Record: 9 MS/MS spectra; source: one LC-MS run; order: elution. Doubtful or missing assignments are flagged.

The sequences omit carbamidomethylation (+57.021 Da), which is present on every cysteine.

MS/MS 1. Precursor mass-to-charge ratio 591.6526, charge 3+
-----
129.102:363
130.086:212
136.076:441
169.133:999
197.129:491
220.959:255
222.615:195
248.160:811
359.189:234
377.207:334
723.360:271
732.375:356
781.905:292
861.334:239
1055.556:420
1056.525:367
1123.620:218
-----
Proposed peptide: IPVLSAHSESVYIETK
Confidence: 0.90
Also possible: n/a
Calculated monoisotopic mass: 1771.9356 Da | Protein: Aspartate-semialdehyde dehydrogenase (asd, A0A0H2ZNR4) | Protein's organism: Streptococcus pneumoniae
Matched peaks: 248.160 (y2) | 377.207 (y3) | 732.375 (y13++) | 781.905 (y14++) | 129.102 (y1-H2O) | 130.086 (y1-NH3) | 359.189 (y3-H2O) | 723.360 (y13-H2O++) | 169.133 (PV-CO internal) | 197.129 (PV internal) | 136.076 (imm Y)

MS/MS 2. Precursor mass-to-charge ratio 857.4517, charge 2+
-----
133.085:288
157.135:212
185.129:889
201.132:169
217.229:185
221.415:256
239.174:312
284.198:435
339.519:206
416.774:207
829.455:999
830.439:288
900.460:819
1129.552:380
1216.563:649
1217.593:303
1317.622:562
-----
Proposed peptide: IAVLTSGGDAPGMNAAIR
Confidence: 0.90
Also possible: n/a
Calculated monoisotopic mass: 1712.8880 Da | Protein: ATP-dependent 6-phosphofructokinase (pfkA, Q04L24) | Protein's organism: Streptococcus pneumoniae
Matched peaks: 900.460 (y9) | 1129.552 (y12) | 1216.563 (y13) | 1317.622 (y14) | 185.129 (b2) | 284.198 (b3) | 157.135 (a2)

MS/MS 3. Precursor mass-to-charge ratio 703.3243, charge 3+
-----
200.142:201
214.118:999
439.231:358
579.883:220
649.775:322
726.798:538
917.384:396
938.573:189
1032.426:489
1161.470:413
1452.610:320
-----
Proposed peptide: VNILDTPGHEDFSEDTYR
Confidence: 0.90
Also possible: n/a
Calculated monoisotopic mass: 2106.9494 Da | Protein: Peptide chain release factor 3 (prfC, Q04M39) | Protein's organism: Streptococcus pneumoniae
Matched peaks: 439.231 (y3) | 917.384 (y7) | 1032.426 (y8) | 1161.470 (y9) | 649.775 (y10++) | 1452.610 (y12) | 726.798 (y12++) | 214.118 (b2)

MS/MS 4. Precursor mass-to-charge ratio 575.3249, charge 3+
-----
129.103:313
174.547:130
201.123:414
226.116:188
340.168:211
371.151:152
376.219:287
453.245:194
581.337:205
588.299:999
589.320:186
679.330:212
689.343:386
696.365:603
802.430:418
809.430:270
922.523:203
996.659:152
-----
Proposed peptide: DLKPQNILLTPDGTAK
Confidence: 0.90
Also possible: n/a
Calculated monoisotopic mass: 1722.9516 Da | Protein: Serine/threonine-protein kinase StkP (stkP, Q04J43) | Protein's organism: Streptococcus pneumoniae
Matched peaks: 376.219 (y4) | 588.299 (y6) | 689.343 (y7) | 802.430 (y8) | 696.365 (b6) | 922.523 (b8) | 129.103 (y1-H2O) | 679.330 (b6-NH3) | 201.123 (a2) | 226.116 (PQ internal) | 453.245 (PQNI internal)

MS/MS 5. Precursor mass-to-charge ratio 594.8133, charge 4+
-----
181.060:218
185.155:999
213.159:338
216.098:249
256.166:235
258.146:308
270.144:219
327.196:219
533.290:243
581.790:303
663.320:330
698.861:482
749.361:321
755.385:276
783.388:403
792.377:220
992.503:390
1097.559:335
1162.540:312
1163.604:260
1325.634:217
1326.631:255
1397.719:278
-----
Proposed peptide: IVNEPTAAALAYGLDKTDKEEK
Confidence: 0.90
Also possible: n/a
Calculated monoisotopic mass: 2375.2220 Da | Protein: Chaperone protein DnaK (dnaK, Q04LY0) | Protein's organism: Streptococcus pneumoniae
Matched peaks: 533.290 (y4) | 749.361 (y6) | 992.503 (y8) | 581.790 (y10++) | 1325.634 (y11) | 663.320 (y11++) | 698.861 (y12++) | 755.385 (y13++) | 213.159 (b2) | 327.196 (b3) | 258.146 (y2-H2O) | 270.144 (PTA internal) | 1326.631 (y11 13C)

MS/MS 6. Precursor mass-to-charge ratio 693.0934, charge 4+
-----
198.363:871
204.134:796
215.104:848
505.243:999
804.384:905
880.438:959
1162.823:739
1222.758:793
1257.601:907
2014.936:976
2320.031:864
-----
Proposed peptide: DVGQLHGGIATYGKDPEVQGELWDGK
Confidence: 0.60
Also possible: n/a
Matched peaks: 204.134 (y2) | 505.243 (y4) | 804.384 (y7) | 1257.601 (y11) | 215.104 (b2)

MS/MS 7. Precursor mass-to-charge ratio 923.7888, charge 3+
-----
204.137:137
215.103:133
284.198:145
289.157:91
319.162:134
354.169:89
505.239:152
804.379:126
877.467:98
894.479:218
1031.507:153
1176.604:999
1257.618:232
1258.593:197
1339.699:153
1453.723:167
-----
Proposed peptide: DVGQLHGGIATYGKDPEVQGELWDGK
Confidence: 0.90
Also possible: n/a
Calculated monoisotopic mass: 2768.3406 Da | Protein: tRNA uridine(34) hydroxylase (trhO, Q04MY5) | Protein's organism: Streptococcus pneumoniae
Matched peaks: 204.137 (y2) | 319.162 (y3) | 505.239 (y4) | 804.379 (y7) | 1031.507 (y9) | 1257.618 (y11) | 215.103 (b2) | 877.467 (b9) | 1176.604 (y22-H2O++)

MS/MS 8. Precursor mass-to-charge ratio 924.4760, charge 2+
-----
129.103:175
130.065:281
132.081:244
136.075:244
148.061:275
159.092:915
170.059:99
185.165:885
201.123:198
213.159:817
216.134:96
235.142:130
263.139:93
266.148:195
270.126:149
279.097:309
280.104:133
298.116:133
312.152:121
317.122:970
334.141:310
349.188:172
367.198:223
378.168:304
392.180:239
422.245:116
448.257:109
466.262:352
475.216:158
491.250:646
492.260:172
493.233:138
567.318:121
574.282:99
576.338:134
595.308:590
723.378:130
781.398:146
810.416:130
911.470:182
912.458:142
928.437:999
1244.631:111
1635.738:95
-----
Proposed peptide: IVYDITSKPPATVEWE
Confidence: 0.90
Also possible: n/a
Calculated monoisotopic mass: 1846.9353 Da | Protein: GMP synthase [glutamine-hydrolyzing] (guaA, Q04JQ8) | Protein's organism: Streptococcus pneumoniae
Matched peaks: 148.061 (y1) | 334.141 (y2) | 928.437 (y8) | 1244.631 (y11) | 213.159 (b2) | 491.250 (b4) | 185.165 (a2) | 201.123 (TV internal) | 216.134 (SK internal) | 235.142 (VY-CO internal) | 263.139 (VY internal) | 266.148 (PPA internal) | 279.097 (YD internal) | 367.198 (PPAT internal) | 378.168 (VYD internal) | 392.180 (YDI internal) | 493.233 (YDIT internal) | 595.308 (PPATVE internal) | 136.075 (imm Y) | 159.092 (imm W)

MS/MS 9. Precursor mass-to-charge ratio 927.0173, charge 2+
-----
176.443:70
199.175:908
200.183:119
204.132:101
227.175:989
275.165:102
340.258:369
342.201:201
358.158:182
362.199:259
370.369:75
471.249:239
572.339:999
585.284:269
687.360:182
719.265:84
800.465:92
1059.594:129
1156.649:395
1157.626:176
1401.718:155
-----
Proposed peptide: IILLDEPTSALDPISAGK
Confidence: 0.90
Also possible: n/a
Calculated monoisotopic mass: 1852.0193 Da | Protein: Phosphate import ATP-binding protein PstB 1 (pstB1, P63373) | Protein's organism: Streptococcus pneumoniae
Matched peaks: 204.132 (y2) | 362.199 (y4) | 572.339 (y6) | 687.360 (y7) | 800.465 (y8) | 227.175 (b2) | 340.258 (b3) | 471.249 (y10-NH3++) | 342.201 (LLD internal) | 358.158 (LDE internal) | 585.284 (PTSALD internal)

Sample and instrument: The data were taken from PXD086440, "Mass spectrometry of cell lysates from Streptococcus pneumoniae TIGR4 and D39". The study covers Streptococcus pneumoniae TIGR4 and Streptococcus pneumoniae D39. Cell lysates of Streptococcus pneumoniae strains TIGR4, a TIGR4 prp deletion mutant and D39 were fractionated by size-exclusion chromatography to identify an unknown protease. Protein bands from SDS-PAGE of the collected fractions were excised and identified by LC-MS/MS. Enzyme used for proteolysis: trypsin. Instrument used: Q Exactive HF.